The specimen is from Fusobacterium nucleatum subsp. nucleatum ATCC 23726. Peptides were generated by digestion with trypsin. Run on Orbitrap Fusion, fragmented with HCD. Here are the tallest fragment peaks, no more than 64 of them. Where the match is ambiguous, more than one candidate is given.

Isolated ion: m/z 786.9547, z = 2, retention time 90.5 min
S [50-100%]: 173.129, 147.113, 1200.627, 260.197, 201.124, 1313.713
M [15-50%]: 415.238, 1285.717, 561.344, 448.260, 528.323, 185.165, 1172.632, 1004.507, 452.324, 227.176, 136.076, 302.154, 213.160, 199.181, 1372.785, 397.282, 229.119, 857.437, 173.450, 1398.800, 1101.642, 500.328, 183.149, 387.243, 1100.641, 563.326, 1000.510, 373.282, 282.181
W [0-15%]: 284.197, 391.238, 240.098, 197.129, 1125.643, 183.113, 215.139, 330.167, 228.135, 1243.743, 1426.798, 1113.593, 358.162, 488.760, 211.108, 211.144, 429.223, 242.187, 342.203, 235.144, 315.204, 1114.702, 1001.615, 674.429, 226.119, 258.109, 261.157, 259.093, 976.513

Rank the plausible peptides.
1. TVEEIERFPVIIK (prob. 0.99)

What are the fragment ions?
147.113: y1 | 260.197: y2 | 373.282: y3 | 1001.615: y8 | 1114.702: y9 | 1243.743: y10 | 1372.785: y11 | 201.124: b2 | 330.167: b3 | 857.437: b7 | 429.223: b7^2 | 1004.507: b8 | 1200.627: b10 | 1313.713: b11 | 1426.798: b12 | 242.187: y2-H2O | 183.113: b2-H2O | 173.129: a2 | 976.513: a8 | 1172.632: a10 | 1285.717: a11 | 1398.800: a12 | 358.162: internal VEE

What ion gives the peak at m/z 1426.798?
mz=1426.798; ion=b12; description=the first 12 residues (TVEEIERFPVII), charge 1+

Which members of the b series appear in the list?
b2, b3, b7, b8, b10, b11 and b12.

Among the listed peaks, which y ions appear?
y1, y2, y3, y8, y9, y10 and y11.